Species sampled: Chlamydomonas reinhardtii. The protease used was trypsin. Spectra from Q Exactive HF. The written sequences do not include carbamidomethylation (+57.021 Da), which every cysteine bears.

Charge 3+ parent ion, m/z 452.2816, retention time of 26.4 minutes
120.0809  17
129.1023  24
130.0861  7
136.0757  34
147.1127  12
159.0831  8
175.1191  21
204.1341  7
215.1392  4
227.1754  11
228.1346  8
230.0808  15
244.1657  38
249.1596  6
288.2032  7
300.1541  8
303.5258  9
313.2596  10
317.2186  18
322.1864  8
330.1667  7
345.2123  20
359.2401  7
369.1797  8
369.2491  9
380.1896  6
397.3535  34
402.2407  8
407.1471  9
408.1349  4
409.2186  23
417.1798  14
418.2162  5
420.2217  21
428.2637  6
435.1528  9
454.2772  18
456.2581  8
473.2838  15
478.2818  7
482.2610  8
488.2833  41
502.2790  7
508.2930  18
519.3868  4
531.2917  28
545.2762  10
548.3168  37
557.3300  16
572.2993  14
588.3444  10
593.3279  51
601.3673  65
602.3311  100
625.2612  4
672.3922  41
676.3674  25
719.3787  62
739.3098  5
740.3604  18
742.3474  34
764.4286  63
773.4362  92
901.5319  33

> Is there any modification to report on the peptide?
Negative.

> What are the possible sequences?
1. LLINKTDLVTPK 0.99

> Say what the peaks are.
129.1023 y1-18, 130.0861 y1-17, 147.1127 y1, 227.1754 b2, 244.1657 y2, 330.1667 int TDL, 345.2123 y3, 508.2930 y9^2, 672.3922 y6, 773.4362 y7, 901.5319 y8

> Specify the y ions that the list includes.
y1, y2, y3, y6, y7, y8 and y9.

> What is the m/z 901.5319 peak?
That's y8 at m/z 901.5319, in other words the last 8 residues (KTDLVTPK), charge 1+.